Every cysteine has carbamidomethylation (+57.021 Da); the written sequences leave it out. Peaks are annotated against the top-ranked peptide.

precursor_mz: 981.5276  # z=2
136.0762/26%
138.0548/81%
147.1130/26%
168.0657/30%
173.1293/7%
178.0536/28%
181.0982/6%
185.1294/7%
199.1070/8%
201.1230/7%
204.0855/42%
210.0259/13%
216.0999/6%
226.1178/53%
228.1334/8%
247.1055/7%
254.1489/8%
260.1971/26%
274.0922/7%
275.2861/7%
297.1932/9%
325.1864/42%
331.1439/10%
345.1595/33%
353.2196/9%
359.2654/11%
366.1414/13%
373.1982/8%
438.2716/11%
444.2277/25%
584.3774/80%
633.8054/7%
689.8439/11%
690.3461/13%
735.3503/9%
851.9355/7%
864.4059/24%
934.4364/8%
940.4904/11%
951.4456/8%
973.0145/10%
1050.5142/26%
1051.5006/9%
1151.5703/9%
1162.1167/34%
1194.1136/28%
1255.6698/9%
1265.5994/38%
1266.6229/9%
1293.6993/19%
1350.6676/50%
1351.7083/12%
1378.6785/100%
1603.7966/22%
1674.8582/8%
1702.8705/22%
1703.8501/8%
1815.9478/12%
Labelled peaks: y1 +K (147.1130), y2 +I (260.1971), y3 +V (359.2654), y5 +PQ (584.3774), b6 (735.3503), b7 +E (864.4059), b8 +S (951.4456), b9 +V (1050.5142), b10 +T (1151.5703), b11 +N (1265.5994), b12 +L (1378.6785), b12++ (689.8439), b14 +PQ (1603.7966), b15 +V (1702.8705), b15++ (851.9355), b16 +I (1815.9478), a15 (1674.8582), prec-NH3++ (973.0145), int NLP (325.1864), int SAW (345.1595), int LPQV (438.2716), Y immonium (136.0762), b12++ isotope (690.3461)
Top hit: RYSAWAESVTNLPQVIK (99%)
Mods: none
Elemental formula: C89H140N24O26
Calculated mass: 1961.0371 Da
Error: +1.8 ppm
Matched intensity: 49%
Backbone bonds with an ion: 10 of 16
Protein match: Complement component C7 (C7, P10643)
Species: Homo sapiens
Precursor neutral mass: 1961.041 Da

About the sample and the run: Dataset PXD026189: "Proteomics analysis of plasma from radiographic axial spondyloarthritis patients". The biological material was derived from Homo sapiens. Plasma proteomics of biologic-naive axial spondyloarthritis patients before and during treatment with the TNF inhibitor adalimumab, sampled at baseline, day 3-5, week 2 and week 14. Patients were classified as responders or non-responders by ASAS20 at week 14 to find markers of treatment effect and response. Sample details: material: depleted plasma; treatment: adalimumab; clinical group: axial spondyloarthritis, non-responder. Enzyme used for proteolysis: trypsin. What were the spectra measured on? Q Exactive HF.